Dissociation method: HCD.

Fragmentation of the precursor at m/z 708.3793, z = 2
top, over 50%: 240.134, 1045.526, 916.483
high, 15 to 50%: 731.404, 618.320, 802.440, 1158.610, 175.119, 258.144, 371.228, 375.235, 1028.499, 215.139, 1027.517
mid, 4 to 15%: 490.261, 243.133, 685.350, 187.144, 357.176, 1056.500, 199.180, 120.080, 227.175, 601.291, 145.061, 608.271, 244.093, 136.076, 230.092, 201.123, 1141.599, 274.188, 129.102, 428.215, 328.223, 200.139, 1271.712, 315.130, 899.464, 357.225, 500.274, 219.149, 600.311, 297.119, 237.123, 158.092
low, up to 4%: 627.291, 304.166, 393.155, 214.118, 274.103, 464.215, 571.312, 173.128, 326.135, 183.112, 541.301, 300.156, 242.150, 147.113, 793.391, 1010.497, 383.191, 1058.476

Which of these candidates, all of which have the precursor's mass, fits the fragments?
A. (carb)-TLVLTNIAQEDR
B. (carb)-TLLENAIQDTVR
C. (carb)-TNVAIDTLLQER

B fits best.

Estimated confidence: very high, 99%
Ion assignments: b(2)-H2O+ at 240.13; y(9)+ at 1045.53; y(8)+ at 916.48; y(6)+ at 731.40; y(5)+ at 618.32; y(7)+ at 802.44; y(10)+ at 1158.61; y(1)+ at 175.12; b(2)+ at 258.14; b(3)+ at 371.23; y(3)+ at 375.24; y(9)-NH3+ at 1028.50; int(LE-CO) at 215.14; y(9)-H2O+ at 1027.52; y(4)+ at 490.26; int(LE) at 243.13; b(6)+ at 685.35; int(LEN) at 357.18; int(LL-CO) at 199.18; int(LL) at 227.18; y(5)-NH3+ at 601.29; b(1)+ at 145.06; int(EN) at 244.09; int(TV) at 201.12; y(2)+ at 274.19; int(LENA) at 428.22; int(ENA) at 315.13; y(8)-NH3+ at 899.46; y(3)-H2O+ at 357.23; b(4)+ at 500.27; y(5)-H2O+ at 600.31; int(ENA-H2O) at 297.12; y(1)-NH3+ at 158.09; int(TV-CO) at 173.13; int(TV-H2O) at 183.11; int(IQ) at 242.15